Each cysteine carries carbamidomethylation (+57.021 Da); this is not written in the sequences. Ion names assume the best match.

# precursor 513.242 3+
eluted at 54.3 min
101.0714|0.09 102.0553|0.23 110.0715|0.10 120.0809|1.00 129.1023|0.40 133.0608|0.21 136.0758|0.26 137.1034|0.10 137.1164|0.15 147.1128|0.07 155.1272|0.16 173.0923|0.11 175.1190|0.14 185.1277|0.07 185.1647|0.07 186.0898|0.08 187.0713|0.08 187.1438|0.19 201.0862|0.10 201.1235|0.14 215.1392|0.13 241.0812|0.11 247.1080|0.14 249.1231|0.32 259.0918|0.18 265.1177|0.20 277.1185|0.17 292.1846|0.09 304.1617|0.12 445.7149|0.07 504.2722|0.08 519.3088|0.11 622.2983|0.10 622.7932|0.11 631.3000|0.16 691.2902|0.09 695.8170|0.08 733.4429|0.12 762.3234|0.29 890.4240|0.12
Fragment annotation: 102.0553 immonium E | 120.0809 immonium F | 173.0923 int(AE-CO) | 175.1190 y1 | 201.0862 int(AE) | 241.0812 int(EE-H2O) | 249.1231 a2 | 259.0918 int(EE) | 277.1185 b2 | 304.1617 y2 | 445.7149 y7++ | 622.2983 y10-H2O++ | 631.3000 y10++ | 691.2902 y5 | 695.8170 y11++ | 762.3234 y6 | 890.4240 y7
Putative IDs:
  FEEEIKAEQ[Deamidated]EER | almost certain
Mods: deamidation on Q9; Elemental formula: C65H100N16O27; Matched intensity: 52%; Bond coverage: 7 of 11; From protein: EF-hand domain-containing protein D2 (EFHD2, Q96C19); Position in protein: 207-218; Neutral mass: 1536.704 Da; Order not fixed by the main ion series: E3-I5, E8-E10

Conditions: The sample was sourced from Homo sapiens. Recorded for this sample: material: formalin-fixed paraffin-embedded tumor tissue; clinical group: diffuse large B-cell lymphoma; mixed: patient tumor and super-SILAC cell line standard; extract: tryptic peptides, strong anion exchange fractionation. Digestion enzyme: trypsin. MS2 fragmentation method: HCD.